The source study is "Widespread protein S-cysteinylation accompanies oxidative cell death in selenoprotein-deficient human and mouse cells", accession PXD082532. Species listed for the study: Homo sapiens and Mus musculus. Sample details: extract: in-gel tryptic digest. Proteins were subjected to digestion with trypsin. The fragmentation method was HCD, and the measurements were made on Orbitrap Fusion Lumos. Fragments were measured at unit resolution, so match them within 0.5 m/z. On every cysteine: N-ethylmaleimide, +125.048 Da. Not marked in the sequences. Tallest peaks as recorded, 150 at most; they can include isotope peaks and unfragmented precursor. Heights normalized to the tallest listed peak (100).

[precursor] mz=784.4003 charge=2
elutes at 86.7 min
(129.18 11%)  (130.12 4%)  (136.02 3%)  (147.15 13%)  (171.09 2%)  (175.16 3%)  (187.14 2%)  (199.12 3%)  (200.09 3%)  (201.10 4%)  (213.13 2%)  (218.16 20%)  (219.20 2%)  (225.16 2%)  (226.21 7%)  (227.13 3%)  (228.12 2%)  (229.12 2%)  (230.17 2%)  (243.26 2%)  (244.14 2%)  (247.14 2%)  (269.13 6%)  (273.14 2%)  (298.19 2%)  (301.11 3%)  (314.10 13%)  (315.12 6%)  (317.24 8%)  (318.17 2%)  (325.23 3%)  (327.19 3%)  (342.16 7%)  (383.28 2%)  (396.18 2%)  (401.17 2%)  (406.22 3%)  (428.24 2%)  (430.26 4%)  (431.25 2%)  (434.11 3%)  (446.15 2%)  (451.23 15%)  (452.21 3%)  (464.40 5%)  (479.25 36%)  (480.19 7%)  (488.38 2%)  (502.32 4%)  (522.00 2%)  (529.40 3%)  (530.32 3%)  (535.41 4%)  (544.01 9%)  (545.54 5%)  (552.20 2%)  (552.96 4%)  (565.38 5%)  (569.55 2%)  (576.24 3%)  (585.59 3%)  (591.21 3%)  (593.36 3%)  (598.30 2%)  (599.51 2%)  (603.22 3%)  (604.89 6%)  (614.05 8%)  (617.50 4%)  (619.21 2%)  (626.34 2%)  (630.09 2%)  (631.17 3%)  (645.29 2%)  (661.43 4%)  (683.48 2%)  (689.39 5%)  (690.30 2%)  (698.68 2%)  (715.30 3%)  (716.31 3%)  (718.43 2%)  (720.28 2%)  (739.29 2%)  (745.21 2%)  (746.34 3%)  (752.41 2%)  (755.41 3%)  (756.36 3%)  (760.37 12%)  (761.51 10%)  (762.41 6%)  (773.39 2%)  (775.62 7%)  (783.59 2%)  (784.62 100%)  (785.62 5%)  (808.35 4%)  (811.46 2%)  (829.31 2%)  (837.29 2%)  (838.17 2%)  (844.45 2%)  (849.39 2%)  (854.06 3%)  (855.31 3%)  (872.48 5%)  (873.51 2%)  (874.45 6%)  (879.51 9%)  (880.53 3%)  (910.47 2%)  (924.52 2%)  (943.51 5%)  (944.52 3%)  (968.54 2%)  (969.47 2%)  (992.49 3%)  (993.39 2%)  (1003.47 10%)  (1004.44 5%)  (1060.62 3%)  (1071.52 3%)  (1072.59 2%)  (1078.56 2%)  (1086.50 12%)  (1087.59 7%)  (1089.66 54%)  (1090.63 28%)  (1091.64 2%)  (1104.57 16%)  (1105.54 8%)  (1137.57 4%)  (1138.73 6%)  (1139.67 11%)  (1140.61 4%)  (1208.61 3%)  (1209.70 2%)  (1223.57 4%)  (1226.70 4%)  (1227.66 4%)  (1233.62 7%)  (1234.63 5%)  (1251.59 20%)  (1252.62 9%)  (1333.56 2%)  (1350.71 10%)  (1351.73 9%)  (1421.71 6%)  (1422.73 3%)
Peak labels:
y1 147.15
y2 218.16
y3 317.24
y4 464.40
y5 565.38
y7 808.35
y8 879.51
y9 992.49
y10 1089.66
y10^2+ 545.54
y11 1226.70
y11^2+ 614.05
b2 342.16
b3 479.25
b4 576.24
b5 689.39
b6 760.37
b7 874.45
b8 1003.47
b9 1104.57
b10 1251.59
b11 1350.71
b12 1421.71
y1-H2O 129.18
y11-H2O^2+ 604.89
b9-H2O 1086.50
b10-H2O 1233.62
a2 314.10
a3 451.23
parent-H2O^2+ 775.62
b3 isotope 480.19
b5 isotope 690.30
y8 isotope 880.53
y9 isotope 993.39
b8 isotope 1004.44
y10 isotope 1090.63
b9 isotope 1105.54
y11 isotope 1227.66
b10 isotope 1252.62
b11 isotope 1351.73
b12 isotope 1422.73
Proposed peptide: CLHPLANETFVAK
Reliability: confident, 99%
Formula: C71H110N18O20S | Share of listed intensity explained: 50% | Bond coverage: 11 of 12 | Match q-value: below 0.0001 | Order not fixed by the main ion series: C1-L2